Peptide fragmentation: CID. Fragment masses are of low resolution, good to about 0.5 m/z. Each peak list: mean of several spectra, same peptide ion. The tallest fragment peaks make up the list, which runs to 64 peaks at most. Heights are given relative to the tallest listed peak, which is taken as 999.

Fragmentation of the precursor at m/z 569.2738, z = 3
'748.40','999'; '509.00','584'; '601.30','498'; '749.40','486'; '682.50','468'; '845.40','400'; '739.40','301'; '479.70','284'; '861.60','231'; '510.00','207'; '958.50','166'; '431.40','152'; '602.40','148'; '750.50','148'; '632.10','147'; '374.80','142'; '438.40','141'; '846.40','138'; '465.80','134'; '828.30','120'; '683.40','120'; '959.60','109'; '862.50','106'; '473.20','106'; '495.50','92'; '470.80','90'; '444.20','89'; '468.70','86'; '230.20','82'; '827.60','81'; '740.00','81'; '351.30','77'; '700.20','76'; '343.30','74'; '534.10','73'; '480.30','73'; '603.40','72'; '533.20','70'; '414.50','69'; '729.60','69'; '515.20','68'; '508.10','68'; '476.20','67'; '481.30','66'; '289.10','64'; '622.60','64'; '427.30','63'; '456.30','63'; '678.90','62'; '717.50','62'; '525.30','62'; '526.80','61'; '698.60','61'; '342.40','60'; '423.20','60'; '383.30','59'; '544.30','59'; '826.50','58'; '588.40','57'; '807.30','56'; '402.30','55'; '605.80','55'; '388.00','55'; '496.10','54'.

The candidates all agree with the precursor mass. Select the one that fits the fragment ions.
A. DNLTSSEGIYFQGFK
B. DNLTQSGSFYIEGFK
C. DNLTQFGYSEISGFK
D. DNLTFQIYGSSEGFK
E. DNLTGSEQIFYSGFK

Choice E, DNLTGSEQIFYSGFK. Matching the b and y ions to the spectrum gives 11 for A, 8 for B, 8 for C, 7 for D and 18 for E.

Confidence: 99%
Labelled peaks: y6 (748.40), y5 (601.30), y6+i (749.40), y12^2 (682.50), b8 (845.40), b9^2 (479.70), y7 (861.60), b9 (958.50), y7^2 (431.40), y5+i (602.40), y11^2 (632.10), y6^2 (374.80), y4 (438.40), b8+i (846.40), b9+i (959.60), y7+i (862.50), y8^2 (495.50), b9-18^2 (470.80), b4 (444.20), b2 (230.20), y3 (351.30), b3 (343.30), b4-17 (427.30), b8^2 (423.20), b10-18^2 (544.30), b6 (588.40)